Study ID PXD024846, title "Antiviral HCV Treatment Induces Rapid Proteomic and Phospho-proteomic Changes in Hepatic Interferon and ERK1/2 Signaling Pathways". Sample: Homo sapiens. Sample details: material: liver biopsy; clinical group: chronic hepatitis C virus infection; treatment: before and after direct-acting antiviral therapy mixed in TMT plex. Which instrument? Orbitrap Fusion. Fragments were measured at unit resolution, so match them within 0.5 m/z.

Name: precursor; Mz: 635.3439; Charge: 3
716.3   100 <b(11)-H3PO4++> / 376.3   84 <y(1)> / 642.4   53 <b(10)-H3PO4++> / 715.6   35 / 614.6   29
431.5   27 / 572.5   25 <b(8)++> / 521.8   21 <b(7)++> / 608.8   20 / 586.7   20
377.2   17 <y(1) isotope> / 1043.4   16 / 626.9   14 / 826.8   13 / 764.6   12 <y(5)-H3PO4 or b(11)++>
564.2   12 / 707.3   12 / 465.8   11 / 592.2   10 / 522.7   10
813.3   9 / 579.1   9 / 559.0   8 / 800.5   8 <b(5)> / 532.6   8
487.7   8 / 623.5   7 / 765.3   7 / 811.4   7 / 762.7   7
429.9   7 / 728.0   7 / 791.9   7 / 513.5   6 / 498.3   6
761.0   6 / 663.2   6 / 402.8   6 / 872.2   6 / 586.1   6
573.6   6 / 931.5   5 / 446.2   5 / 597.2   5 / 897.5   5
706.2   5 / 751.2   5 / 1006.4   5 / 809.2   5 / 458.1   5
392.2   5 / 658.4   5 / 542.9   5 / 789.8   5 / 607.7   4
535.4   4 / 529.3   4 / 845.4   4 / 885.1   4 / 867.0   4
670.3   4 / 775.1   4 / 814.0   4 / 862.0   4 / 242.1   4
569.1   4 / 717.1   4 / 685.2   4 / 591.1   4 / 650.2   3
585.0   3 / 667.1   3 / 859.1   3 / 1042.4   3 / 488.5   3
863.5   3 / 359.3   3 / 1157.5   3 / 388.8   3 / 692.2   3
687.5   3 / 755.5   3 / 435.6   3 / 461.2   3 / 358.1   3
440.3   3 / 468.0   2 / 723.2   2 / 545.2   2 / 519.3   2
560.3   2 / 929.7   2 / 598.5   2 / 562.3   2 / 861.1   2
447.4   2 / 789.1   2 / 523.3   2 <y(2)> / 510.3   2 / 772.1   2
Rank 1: [TMT6plex]-IQDTIEITGT[Phospho]FK[TMT6plex] 90% or [TMT6plex]-IQDTIEIT[Phospho]GTFK[TMT6plex] 5%
Positional isomers that this scan does not fully resolve.
Modified residues: a TMT 6/10/11-plex tag on the N-terminus, phosphorylation on T10 and a TMT 6/10/11-plex tag on K12
Theoretical neutral mass: 1903.0109 Da
Precursor mass error: -0.6 ppm
Matched intensity: 36%
Cleavages seen: 5 of 11
From protein: Long-chain fatty acid transport protein 2 (SLC27A2, O14975)
Residues: 561-572
Taxon: Homo sapiens
Neutral mass: 1903.010 Da
Residues whose order the peaks leave open: I1-I5, E6-I7, G9-T10